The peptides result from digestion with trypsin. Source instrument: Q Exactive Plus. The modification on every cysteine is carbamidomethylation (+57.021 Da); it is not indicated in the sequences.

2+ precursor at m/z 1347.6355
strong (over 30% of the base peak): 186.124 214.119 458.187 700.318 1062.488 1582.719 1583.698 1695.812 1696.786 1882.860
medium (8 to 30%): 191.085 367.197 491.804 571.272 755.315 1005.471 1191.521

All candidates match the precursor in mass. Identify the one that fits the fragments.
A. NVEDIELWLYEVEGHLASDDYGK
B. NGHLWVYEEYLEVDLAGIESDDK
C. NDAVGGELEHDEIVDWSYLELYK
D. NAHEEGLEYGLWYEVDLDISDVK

Choice A, NVEDIELWLYEVEGHLASDDYGK. Matched ions (b and y): 11 for A, 2 for B, 0 for C and 1 for D.

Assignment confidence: firm
Peaks accounted for:
1582.719 → y14+
458.187 → b4+
186.124 → a2+
1695.812 → y15+
214.119 → b2+
700.318 → b6+
1062.488 → y10+
1191.521 → y11+
755.315 → y7+
1005.471 → y9+
571.272 → b5+
367.197 → y3+